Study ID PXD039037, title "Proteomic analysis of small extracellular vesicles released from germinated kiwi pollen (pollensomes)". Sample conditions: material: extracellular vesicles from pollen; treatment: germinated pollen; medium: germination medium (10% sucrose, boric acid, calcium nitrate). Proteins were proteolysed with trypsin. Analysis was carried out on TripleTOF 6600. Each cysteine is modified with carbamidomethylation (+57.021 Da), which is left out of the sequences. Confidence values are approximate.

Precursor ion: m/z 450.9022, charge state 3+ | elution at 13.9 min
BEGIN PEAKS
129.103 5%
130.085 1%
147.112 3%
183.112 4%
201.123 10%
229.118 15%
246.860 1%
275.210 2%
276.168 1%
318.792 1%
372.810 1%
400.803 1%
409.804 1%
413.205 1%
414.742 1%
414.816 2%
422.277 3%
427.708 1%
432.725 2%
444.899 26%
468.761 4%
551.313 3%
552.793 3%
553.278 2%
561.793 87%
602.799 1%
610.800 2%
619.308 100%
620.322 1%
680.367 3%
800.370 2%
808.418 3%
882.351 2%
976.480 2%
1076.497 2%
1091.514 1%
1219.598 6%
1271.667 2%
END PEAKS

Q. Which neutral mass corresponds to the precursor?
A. Evaluating 3 × (m/z − 1.00728) gives 1349.685 Da.

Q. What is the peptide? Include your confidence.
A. LDGEKQEEFKK
Match confidence: 0.99

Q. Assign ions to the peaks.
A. y10++ 619.31, y9++ 561.79, precursor-H2O+++ 444.90, b2+ 229.12, a2+ 201.12, y10-H2O+ 1219.60, y1-H2O+ 129.10, y7++ 468.76, y3+ 422.28, y4+ 551.31, y9-H2O++ 552.79, y5+ 680.37, y1+ 147.11, y6+ 808.42, y10-NH3++ 610.80, y9-NH3++ 553.28, b9+ 1076.50, y2+ 275.21, b7+ 800.37, y1-NH3+ 130.09, y4++ 276.17, y10+++ 413.21, b10++ 602.80